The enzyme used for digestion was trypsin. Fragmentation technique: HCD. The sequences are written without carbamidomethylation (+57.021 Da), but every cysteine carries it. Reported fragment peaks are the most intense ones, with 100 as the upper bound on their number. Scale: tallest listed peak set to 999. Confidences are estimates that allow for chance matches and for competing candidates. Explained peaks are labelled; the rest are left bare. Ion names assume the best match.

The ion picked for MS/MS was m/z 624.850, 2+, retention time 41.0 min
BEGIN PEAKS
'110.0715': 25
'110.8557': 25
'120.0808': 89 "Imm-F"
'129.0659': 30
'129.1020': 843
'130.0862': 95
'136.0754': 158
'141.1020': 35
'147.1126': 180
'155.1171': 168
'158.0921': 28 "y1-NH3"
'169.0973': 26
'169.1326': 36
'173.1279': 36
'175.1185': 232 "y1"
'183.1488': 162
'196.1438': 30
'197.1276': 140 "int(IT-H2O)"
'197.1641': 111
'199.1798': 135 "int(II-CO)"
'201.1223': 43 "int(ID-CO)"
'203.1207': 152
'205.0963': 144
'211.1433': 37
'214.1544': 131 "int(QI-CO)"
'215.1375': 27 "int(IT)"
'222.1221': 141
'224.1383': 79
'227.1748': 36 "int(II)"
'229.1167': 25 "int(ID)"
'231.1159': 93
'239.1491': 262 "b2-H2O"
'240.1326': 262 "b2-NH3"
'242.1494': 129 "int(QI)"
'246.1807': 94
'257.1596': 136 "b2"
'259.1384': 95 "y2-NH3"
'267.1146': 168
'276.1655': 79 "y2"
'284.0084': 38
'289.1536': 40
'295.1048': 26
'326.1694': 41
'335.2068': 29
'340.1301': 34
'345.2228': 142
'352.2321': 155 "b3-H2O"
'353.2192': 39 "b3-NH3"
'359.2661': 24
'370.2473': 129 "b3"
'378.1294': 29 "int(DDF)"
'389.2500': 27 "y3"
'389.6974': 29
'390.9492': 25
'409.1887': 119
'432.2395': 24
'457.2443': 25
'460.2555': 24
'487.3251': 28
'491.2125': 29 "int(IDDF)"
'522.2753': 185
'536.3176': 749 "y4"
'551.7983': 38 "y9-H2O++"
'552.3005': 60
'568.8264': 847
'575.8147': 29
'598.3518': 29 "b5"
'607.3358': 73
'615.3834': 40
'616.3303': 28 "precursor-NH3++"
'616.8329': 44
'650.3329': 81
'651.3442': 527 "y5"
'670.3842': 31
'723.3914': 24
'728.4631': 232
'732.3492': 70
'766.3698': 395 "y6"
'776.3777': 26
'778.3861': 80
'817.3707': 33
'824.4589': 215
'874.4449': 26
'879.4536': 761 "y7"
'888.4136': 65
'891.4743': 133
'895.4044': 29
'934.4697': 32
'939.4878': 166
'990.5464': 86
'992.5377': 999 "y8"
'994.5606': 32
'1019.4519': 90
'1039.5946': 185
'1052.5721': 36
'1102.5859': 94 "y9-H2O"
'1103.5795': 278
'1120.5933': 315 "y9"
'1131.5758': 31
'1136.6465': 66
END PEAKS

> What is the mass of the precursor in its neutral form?
1247.685 Da, the result of (m/z minus 1.00728) times 2.

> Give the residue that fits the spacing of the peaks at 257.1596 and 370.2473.
Difference 113.0877, in line with leucine or isoleucine (L/I) (residue mass 113.0841).

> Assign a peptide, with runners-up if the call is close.
  KQIIDDFITR, almost certain

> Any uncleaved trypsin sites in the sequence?
Missed cleavages: 1; C-terminal to K1.